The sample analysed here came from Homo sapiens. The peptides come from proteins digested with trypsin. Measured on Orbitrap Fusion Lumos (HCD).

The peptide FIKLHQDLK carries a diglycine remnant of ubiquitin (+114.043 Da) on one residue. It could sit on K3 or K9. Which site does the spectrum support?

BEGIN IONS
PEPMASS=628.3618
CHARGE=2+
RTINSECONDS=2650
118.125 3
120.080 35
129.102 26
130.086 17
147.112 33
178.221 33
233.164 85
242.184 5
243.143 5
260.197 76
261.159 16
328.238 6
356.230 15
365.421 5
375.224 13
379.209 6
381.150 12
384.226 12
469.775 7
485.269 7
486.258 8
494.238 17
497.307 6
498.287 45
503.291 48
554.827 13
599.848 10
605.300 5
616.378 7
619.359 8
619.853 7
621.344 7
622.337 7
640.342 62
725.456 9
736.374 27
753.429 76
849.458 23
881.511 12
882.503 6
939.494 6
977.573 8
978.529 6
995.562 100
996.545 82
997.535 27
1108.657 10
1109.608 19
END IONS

Agreement with y2 at 260.197, y5 at 640.342 and b5 at 753.429 is found for K3 but not for K9. Site = K3; peptide = FIK(+114.04)LHQDLK.

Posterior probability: 0.99
Peak annotations: 995.56 is y7; 233.16 is a2; 260.20 is y2; 753.43 is b5; 640.34 is y5; 503.29 is b3; 498.29 is y7++; 120.08 is F immonium; 147.11 is y1; 129.10 is y1-H2O; 1109.61 is b8; 130.09 is y1-NH3; 494.24 is LHQD internal; 261.16 is b2; 356.23 is IK(+114.04) internal; 375.22 is y3; 554.83 is y8++; 881.51 is b6; 381.15 is HQD internal; 1108.66 is y8; 486.26 is y4-NH3; 619.36 is parent-H2O++; 622.34 is y5-H2O; 485.27 is y4-H2O; 616.38 is b4; 619.85 is parent-NH3++; 621.34 is K(+114.04)LHQ internal; 978.53 is b7-H2O; 379.21 is LHQ internal; 242.18 is y2-H2O; 243.14 is y4-H2O++